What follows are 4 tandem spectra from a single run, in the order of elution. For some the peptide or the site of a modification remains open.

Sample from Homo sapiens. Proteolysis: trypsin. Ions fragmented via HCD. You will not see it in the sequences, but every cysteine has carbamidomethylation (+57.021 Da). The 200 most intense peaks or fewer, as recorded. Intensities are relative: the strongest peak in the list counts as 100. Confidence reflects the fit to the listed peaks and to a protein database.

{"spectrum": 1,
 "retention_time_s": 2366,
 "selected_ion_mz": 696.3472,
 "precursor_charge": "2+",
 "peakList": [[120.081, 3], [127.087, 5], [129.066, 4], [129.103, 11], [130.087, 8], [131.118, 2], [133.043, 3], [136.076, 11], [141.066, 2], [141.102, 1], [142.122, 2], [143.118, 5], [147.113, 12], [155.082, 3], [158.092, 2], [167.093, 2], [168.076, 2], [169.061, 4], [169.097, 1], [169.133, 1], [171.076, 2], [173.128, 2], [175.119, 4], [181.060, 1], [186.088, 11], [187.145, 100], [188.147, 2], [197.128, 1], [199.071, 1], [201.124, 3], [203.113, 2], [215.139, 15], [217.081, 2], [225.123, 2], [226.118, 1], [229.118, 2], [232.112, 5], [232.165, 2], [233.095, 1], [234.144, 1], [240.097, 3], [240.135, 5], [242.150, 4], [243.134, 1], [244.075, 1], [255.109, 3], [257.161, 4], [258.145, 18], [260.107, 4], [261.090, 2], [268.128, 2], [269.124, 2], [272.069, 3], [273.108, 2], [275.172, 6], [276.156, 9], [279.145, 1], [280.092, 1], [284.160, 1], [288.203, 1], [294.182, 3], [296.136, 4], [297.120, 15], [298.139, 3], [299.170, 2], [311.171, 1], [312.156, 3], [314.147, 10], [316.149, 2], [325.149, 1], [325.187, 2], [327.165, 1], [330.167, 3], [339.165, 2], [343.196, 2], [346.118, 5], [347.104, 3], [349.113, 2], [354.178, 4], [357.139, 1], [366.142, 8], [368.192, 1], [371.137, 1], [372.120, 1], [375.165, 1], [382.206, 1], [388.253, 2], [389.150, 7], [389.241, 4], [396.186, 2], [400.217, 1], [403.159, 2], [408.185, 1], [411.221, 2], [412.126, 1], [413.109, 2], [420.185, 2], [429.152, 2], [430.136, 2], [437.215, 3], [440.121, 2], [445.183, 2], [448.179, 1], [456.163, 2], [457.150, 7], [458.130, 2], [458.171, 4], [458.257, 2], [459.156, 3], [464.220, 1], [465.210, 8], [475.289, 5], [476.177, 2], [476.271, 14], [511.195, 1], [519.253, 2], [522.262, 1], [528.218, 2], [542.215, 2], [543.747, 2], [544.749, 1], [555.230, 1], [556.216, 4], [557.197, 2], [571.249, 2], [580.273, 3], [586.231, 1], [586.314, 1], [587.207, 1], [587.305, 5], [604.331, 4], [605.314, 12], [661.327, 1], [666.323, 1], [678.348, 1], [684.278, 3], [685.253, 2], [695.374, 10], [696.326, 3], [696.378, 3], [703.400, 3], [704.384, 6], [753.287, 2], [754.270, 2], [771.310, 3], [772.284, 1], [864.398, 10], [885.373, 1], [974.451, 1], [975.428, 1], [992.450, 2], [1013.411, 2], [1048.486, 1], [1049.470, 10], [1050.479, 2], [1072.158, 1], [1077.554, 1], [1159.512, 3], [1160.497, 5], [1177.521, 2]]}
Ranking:
- TLQGQCVESIQ[+0.9840]K (leaning)
- TLQGQ[+0.9840]CVESIQK (doubtful)
Annotated peaks for the first candidate:
187.15: a2
258.15: y2-H2O
215.14: b2
476.27: y4
147.11: y1
605.31: y5
129.10: y1-H2O
314.15: int. QGQ
276.16: y2
130.09: y1-NH3
389.15: int. CVE
704.38: y6
587.31: y5-H2O
346.12: int. GQC
389.24: y3
580.27: y10-H2O++
298.14: int. VES-H2O
330.17: int. ESI
133.04: immonium C(cam)
312.16: int. ESI-H2O
188.15: a2 13C
458.26: y4-H2O
316.15: int. VES
343.20: b3
299.17: int. LQG
325.19: b3-H2O
400.22: b4
197.13: b2-H2O
371.14: int. CVE-H2O
974.45: y8-H2O
382.21: b4-H2O

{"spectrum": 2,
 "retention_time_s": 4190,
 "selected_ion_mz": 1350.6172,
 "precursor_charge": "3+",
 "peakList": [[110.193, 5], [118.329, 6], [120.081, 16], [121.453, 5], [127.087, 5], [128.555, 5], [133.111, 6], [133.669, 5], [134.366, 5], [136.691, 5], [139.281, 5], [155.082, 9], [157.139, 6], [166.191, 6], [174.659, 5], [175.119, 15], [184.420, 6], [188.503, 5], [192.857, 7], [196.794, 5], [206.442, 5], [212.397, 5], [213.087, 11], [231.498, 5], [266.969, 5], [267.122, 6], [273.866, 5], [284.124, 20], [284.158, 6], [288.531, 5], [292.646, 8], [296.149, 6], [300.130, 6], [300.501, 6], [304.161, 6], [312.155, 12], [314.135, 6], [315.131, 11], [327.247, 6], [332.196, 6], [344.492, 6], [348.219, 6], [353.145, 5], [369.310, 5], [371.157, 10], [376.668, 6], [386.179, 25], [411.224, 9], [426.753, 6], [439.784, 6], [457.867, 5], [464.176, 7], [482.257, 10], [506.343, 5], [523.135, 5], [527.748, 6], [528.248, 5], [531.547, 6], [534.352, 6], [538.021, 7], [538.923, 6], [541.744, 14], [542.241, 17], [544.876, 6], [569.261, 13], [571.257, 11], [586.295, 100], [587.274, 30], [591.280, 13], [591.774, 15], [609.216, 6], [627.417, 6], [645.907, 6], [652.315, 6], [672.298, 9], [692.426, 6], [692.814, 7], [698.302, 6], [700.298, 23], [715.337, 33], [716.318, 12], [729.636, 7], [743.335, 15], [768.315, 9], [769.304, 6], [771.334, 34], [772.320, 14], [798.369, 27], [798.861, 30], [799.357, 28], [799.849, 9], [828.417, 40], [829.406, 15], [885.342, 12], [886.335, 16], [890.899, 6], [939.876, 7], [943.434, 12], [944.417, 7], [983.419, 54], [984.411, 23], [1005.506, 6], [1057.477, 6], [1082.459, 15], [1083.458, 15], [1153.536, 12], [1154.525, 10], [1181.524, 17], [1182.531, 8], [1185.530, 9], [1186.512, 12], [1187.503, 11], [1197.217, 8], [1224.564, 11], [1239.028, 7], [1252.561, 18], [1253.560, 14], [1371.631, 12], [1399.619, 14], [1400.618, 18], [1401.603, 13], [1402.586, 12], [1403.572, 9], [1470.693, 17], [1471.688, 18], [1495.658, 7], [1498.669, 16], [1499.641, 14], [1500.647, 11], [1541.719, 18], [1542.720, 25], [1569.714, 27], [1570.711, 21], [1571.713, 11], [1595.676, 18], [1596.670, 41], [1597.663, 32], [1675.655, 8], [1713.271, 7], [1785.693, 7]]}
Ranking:
- GRGDGQEAPDVVAFVAPGESQQEEPPTDNQDIEPGQER at M+1 (doubtful)
- GRGDGQEAPDVVAFVAPGESQQ[+0.9840]EEPPTDNQDIEPGQER (doubtful)
- GRGDGQEAPDVVAFVAPGESQ[+0.9840]QEEPPTDNQDIEPGQER (doubtful)
- GRGDGQEAPDVVAFVAPGESQQEEPPTDN[+0.9840]QDIEPGQER (doubtful)
Annotated peaks for the first candidate:
586.30: y5
983.42: b10
828.42: y7
771.33: b8
715.34: y6
798.37: y14++
386.18: b4
700.30: b7
284.12: int. APD
542.24: b11++ 13C
1498.67: y13
120.08: immonium F
175.12: y1
541.74: b11++
591.28: b12++
569.26: y5-NH3
1401.60: y12
943.43: y8
312.16: int. PDV
571.26: b6
315.13: int. GQE
482.26: int. PDVVA
371.16: int. PGES
1154.53: b23-NH3++
411.22: int. PDVV
1185.53: y10
692.81: y12-NH3++
698.30: y6-NH3
527.75: y9-NH3++
304.16: y2
314.14: int. PTD
528.25: y9-NH3++ 13C

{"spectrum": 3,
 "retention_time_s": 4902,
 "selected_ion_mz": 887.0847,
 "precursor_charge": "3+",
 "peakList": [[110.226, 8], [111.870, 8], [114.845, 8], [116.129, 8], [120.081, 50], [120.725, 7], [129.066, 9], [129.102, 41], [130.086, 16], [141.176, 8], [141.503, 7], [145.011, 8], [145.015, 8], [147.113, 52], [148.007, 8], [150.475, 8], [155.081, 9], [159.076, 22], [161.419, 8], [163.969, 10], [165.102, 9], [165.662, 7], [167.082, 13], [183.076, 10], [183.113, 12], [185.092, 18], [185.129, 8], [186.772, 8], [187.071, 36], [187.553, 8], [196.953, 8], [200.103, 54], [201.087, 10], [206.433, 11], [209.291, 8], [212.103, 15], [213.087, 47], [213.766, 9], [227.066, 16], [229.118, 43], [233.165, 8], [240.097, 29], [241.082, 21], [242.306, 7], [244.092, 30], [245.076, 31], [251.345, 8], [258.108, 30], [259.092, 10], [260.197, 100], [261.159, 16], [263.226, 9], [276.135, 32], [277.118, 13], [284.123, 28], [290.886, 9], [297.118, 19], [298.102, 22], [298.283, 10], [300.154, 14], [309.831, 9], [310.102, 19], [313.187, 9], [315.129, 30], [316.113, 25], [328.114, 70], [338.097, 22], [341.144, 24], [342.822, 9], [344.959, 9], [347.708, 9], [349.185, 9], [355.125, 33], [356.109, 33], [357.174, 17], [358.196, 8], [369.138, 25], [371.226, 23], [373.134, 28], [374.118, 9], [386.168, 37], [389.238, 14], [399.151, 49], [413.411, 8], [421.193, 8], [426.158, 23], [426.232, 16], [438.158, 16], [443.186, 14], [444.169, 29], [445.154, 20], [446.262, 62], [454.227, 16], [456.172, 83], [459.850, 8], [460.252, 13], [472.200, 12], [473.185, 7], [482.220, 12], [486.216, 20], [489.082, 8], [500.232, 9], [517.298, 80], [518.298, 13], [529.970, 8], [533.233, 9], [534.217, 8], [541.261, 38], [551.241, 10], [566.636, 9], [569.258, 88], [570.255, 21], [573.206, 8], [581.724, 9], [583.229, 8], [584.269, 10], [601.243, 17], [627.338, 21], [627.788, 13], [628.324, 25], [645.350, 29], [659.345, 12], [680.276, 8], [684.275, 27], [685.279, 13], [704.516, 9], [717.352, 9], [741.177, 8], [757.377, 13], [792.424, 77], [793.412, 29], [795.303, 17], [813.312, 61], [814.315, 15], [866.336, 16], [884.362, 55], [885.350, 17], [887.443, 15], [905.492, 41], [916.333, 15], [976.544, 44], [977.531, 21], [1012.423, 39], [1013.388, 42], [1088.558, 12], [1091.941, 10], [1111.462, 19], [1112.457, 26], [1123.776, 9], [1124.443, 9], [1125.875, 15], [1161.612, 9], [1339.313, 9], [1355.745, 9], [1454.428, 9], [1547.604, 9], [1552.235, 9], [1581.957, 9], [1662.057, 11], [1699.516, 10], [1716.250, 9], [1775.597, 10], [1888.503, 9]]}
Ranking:
- DPDAGIDEAQVEQDAQ[+0.9840]ALFQAGELK (tentative)
- DPDAGIDEAQVEQ[+0.9840]DAQALFQAGELK (tentative)
- DPDAGIDEAQ[+0.9840]VEQDAQALFQAGELK (doubtful)
Annotated peaks for the first candidate:
260.20: y2
569.26: b6
456.17: b5
517.30: y5
792.42: y7
328.11: b3
446.26: y4
884.36: b9
200.10: int. AQ
147.11: y1
120.08: immonium F
399.15: b4
213.09: b2
976.54: y9
229.12: int. ID
129.10: y1-H2O
1012.42: b10
541.26: a6
386.17: int. QAGE
187.07: int. DA
355.13: int. EQD-H2O
276.14: int. FQ
245.08: int. DE
258.11: int. EQ
244.09: int. QD
315.13: int. QDA
240.10: int. EQ-H2O
444.17: int. DEAQ
645.35: y6
373.13: int. EQD
284.12: int. PDA
684.28: b7
628.32: y6-NH3
316.11: int. DEA
341.14: int. PDAG
371.23: y3-H2O
159.08: int. DA-CO
298.10: int. DEA-H2O
627.34: y6-H2O
310.10: b3-H2O
185.09: a2
357.17: int. QVE
454.23: int. PDAGI
438.16: b5-H2O
130.09: y1-NH3
227.07: int. DE-H2O
261.16: int. LF
389.24: y3
300.15: int. GEL
518.30: y5 13C
460.25: int. ALFQ
685.28: b7 13C
472.20: int. VEQD
1088.56: y10-NH3
551.24: b6-H2O
201.09: int. EA
183.08: int. EA-H2O
129.07: int. AG
233.17: int. LF-CO
185.13: int. AL

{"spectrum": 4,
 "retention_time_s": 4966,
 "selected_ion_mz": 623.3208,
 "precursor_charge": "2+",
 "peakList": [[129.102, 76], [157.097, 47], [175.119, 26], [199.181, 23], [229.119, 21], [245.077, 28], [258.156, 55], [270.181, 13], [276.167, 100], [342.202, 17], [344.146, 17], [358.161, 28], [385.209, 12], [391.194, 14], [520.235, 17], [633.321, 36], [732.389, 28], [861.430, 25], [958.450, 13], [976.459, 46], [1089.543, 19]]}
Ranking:
- [+43.0058]-LIDEVIEDTR (confident)
Annotated peaks:
276.17: y2
129.10: a1
258.16: y2-H2O
157.10: b1
976.46: y8
633.32: y5
732.39: y6
245.08: int. DE
358.16: int. IDE
175.12: y1
861.43: y7
229.12: int. ID
1089.54: y9
520.24: y4
344.15: int. DEV
342.20: int. EVI
391.19: y3
958.45: y8-H2O
270.18: b2
385.21: b3